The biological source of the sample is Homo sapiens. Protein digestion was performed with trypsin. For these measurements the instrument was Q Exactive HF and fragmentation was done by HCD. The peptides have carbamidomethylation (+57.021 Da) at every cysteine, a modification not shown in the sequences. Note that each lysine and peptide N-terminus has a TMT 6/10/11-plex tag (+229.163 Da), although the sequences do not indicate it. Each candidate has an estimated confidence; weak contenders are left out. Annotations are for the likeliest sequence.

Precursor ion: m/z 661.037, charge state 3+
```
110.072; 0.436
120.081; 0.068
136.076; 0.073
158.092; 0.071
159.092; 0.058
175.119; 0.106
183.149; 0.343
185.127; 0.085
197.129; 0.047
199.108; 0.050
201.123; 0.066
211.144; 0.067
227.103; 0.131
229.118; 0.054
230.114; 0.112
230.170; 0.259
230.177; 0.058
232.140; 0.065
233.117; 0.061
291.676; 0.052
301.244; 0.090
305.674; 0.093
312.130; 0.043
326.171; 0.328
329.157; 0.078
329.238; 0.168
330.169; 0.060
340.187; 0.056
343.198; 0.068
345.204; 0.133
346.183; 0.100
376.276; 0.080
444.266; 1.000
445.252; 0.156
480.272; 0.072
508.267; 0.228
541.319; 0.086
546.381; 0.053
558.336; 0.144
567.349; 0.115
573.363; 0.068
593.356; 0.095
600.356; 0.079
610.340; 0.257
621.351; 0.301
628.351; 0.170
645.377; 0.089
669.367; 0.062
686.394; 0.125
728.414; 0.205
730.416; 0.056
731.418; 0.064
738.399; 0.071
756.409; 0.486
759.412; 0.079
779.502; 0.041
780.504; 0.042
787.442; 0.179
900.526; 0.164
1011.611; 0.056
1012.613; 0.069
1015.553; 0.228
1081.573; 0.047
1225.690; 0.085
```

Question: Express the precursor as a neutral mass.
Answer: The m/z less the proton mass (1.00728), all multiplied by 3, is 1980.089 Da.

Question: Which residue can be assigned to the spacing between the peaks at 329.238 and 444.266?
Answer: The difference is 115.028, which corresponds to aspartate (D), residue mass 115.027.

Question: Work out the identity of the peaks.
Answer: 444.27 = b2+, 756.41 = b5+, 183.15 = int PI-CO, 326.17 = int PID, 230.17 = whole tag, 610.34 = b4-H2O+, 1015.55 = y9+, 728.41 = a5+, 787.44 = y7+, 628.35 = b4+, 329.24 = b1+, 900.53 = y8+, 445.25 = y4+, 558.34 = y5+, 686.39 = y6+, 230.11 = int TQ, 175.12 = y1+, 346.18 = y3+, 301.24 = a1+, 541.32 = b3+, 1225.69 = y11+, 600.36 = a4+, 329.16 = y3-NH3+, 158.09 = y1-NH3+, 738.40 = b5-H2O+, 343.20 = int LTQ, 211.14 = int PI, 201.12 = int ID-CO, 232.14 = y2+, 669.37 = y6-NH3+, 330.17 = int DLT, 229.12 = int ID, 1081.57 = b8+

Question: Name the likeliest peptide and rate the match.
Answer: VDPSQPIDLTQLVNGR
Chance of being right: 99%
Close rivals: none

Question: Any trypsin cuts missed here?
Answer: Missed sites: 0.

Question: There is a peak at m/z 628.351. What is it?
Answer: m/z: 628.351 | Ion: b4+ | Description: the first 4 residues (VDPS), charge 1+

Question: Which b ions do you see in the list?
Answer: b1, b2, b3, b4, b5 and b8.